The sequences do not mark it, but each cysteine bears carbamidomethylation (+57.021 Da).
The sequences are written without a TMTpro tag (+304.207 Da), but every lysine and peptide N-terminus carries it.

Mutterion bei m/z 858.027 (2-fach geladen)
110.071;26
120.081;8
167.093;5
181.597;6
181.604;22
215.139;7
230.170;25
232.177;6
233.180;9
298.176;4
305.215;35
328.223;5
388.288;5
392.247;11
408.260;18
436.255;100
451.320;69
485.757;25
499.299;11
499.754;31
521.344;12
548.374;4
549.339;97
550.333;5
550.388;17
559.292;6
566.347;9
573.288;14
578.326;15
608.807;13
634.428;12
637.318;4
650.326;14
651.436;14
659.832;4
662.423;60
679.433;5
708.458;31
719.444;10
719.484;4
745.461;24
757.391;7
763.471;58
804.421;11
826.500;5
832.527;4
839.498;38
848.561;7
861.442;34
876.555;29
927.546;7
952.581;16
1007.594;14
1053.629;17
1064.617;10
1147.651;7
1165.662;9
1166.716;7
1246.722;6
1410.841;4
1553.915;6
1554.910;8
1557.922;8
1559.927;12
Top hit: MLITIMGTVK (prob. 90%)
Mods: only the fixed ones
Elemental formula: C65[13C]14H141N13[15N]4O19S2
Theoretical neutral mass: 1714.0382 Da
Cleavages seen: 9 of 9
Order not fixed by the main ion series: none
Fragment assignments:
mz,ion
451.320,y1
550.388,y2
651.436,y3
708.458,y4
839.498,y5
952.581,y6
1053.629,y7
1166.716,y8
436.255,b1
549.339,b2
662.423,b3
763.471,b4
876.555,b5
1007.594,b6
1064.617,b7
1165.662,b8
745.461,b4-H2O
1147.651,b8-H2O
1246.722,b9-H2O
408.260,a1
521.344,a2
634.428,a3
848.561,a5
215.139,internal IT
328.223,internal LIT
305.215,whole tag

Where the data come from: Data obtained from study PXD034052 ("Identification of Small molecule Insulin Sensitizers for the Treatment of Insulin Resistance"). The sample under study is from Mus musculus. Sample details: multiplex: pooled TMTpro-16plex channels of mixed experimental conditions. Enzyme used for proteolysis: trypsin. Acquisition details: instrument Orbitrap Eclipse, fragmentation HCD.